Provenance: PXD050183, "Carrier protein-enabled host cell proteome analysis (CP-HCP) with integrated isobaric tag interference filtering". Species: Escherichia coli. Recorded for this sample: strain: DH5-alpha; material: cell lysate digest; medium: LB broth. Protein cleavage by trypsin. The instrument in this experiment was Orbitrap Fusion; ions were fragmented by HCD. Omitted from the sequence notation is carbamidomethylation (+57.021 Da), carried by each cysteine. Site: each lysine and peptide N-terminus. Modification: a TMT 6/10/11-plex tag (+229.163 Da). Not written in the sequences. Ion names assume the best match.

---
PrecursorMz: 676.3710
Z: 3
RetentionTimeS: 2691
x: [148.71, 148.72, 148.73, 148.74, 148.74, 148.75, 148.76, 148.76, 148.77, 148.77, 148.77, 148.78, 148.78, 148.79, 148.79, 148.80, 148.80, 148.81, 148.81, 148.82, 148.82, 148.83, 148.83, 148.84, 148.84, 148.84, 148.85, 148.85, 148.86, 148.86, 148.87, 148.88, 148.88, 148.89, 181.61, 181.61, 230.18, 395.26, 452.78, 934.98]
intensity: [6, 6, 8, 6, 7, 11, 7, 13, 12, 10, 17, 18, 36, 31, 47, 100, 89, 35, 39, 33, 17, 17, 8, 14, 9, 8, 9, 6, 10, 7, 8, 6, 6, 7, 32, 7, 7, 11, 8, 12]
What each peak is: [(395.26, "y5^2"), (452.78, "y6^2")]
Proposed sequence: IQFVMCDDGSLKR - about even